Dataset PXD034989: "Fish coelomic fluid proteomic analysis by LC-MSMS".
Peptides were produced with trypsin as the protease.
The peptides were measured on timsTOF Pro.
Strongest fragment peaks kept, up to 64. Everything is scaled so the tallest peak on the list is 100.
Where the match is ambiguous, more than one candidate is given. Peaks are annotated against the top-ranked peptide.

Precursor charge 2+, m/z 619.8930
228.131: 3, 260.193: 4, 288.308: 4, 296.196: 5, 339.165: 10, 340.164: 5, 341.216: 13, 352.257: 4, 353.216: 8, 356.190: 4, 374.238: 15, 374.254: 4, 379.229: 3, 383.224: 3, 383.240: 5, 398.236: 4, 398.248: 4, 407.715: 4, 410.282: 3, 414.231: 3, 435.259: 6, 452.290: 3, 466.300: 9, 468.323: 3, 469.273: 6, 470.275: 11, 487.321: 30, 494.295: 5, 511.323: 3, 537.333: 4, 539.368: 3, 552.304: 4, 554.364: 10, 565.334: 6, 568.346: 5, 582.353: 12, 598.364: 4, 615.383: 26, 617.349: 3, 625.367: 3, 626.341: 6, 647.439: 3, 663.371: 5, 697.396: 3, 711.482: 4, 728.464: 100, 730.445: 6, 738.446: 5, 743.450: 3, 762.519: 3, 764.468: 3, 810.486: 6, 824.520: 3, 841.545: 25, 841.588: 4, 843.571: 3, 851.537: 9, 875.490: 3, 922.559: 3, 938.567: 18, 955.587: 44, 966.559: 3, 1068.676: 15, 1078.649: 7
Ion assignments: 260.193: y2 +IK; 374.238: y3 +N; 487.321: y4 +L; 615.383: y5 +Q; 728.464: y6 +L; 841.545: y7 +I; 955.587: y8 +N; 1068.676: y9 +L; 398.236: b4; 511.323: b5 +I; 598.364: y5-NH3; 824.520: y7-NH3; 938.567: y8-NH3; 494.295: b5-NH3; 228.131: int(LN); 341.216: int(ILN); 356.190: int(QLN); 469.273: int(NILQ)
Candidate sequences:
  GILNILQLNIK - likely
  GILNILQLNLK - long shot
The I/L forms fit the peaks equally well.
Precursor neutral mass: 1237.771 Da